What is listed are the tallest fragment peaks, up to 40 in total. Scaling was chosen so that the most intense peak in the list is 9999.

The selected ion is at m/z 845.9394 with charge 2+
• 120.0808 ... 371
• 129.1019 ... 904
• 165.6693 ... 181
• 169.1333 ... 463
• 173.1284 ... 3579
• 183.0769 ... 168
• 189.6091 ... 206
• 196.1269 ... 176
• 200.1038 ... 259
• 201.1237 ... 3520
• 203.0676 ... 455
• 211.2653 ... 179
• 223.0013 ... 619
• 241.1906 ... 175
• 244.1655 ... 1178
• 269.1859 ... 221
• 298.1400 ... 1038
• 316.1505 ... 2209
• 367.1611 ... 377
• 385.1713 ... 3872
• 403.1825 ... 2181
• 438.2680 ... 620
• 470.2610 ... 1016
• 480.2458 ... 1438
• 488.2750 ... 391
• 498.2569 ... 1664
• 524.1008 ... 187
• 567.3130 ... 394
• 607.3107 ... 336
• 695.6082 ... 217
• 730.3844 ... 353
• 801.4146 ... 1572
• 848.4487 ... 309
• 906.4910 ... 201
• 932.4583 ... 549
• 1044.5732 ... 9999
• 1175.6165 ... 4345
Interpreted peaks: {"129.1019": "y1-18", "173.1284": "a2", "201.1237": "b2", "203.0676": "internal DS", "244.1655": "y2", "298.1400": "b3-18", "316.1505": "b3", "385.1713": "b4-18", "403.1825": "b4", "438.2680": "internal PVLQ", "470.2610": "internal VLQE", "498.2569": "b5-18", "567.3130": "internal PVLQE", "607.3107": "y5", "848.4487": "y7", "1044.5732": "y9", "1175.6165": "y10"}
Proposed sequence: SLDSIMPVLQEYAPK, probability 99%
Modifications: none; Elemental formula: C76H123N17O24S; Monoisotopic mass: 1689.8648 Da; Error: -0.3 ppm; Bonds covered: 8 of 14; Protein's organism: Nitrososphaera viennensis; Observed mass: 1689.864 Da; Order taken from the database: S1-L2, P7-V8, L9-Q10, E11-A13, P14-K15

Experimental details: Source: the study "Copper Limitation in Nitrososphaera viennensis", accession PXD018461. The sample derives from Nitrososphaera viennensis EN76. Experimental condition: strain: EN76; material: cells; treatment: copper limitation (TETA chelator); time: 13 days; extract: TRIzol protein extract. Protein cleavage by trypsin. Run on Q Exactive Plus. Peaks come from MaxQuant's processed lists, in which most multiply charged fragments are given as 1+.